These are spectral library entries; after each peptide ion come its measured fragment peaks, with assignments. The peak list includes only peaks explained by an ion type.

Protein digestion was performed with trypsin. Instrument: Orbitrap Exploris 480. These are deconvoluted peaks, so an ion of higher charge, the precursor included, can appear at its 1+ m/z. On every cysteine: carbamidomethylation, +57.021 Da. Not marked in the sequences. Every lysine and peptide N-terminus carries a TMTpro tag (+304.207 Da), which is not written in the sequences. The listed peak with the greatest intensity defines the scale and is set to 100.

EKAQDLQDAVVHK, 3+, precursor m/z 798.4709
110.071 32 immonium H
294.692 17 y2²⁺
451.319 72 y1
588.376 36 y2
687.449 23 y3
804.445 47 b9²⁺
1180.678 49 b5
1536.847 100 b8
1706.950 40 b10
Probability correct: 99%